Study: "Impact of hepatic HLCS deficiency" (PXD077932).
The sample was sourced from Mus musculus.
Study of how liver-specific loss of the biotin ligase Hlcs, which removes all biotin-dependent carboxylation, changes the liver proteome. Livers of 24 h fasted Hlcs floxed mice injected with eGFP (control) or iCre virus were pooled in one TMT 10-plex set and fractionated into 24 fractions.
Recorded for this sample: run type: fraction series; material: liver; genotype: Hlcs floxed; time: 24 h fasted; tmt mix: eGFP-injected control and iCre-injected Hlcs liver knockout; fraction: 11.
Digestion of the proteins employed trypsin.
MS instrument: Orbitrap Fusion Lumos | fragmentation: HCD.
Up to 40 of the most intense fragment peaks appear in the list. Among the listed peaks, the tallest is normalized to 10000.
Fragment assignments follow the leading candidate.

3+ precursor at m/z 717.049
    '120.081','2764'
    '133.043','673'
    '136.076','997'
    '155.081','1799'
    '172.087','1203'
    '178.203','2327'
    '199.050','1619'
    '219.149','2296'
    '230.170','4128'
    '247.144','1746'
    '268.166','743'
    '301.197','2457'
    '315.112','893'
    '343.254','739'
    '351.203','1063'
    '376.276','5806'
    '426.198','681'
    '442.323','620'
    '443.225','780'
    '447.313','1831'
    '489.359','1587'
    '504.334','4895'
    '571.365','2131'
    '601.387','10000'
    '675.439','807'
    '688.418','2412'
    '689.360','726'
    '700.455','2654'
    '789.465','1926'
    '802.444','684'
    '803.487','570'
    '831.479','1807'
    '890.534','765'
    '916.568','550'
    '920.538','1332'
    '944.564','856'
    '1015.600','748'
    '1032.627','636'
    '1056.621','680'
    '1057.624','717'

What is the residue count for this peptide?
It has 19 residues.

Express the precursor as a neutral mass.
2148.125 Da, found by subtracting 1.00728 from the m/z and multiplying the difference by 3.

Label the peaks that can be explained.
| m/z | ion |
|---|---|
| 120.081 | Imm-F |
| 133.043 | Imm-C(cam) |
| 155.081 | internal-PG |
| 219.149 | a_2 |
| 230.170 | whole tag |
| 247.144 | b_2 |
| 268.166 | internal-PGL |
| 301.197 | y_4 2+ |
| 315.112 | internal-C[Carbamidomethyl]PG |
| 376.276 | y_1 |
| 447.313 | y_2 |
| 504.334 | y_3 |
| 601.387 | y_4 |
| 688.418 | y_5 |
| 689.360 | b_7 |
| 789.465 | y_6 |
| 802.444 | b_8 |
| 1056.621 | y_9 |
| 1057.624 | y_9 M+1 |

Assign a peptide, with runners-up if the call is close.
FVLSGANIMC[Carbamidomethyl]PGLTSPGAK[TMT6plex]
Match probability: 0.99

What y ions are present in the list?
y1, y2, y3, y4, y5, y6 and y9.

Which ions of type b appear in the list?
b2, b7 and b8.

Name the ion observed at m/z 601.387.
The ion y_4 gives the peak at m/z 601.387; it corresponds to the last 4 residues (PGAK), charge 1+.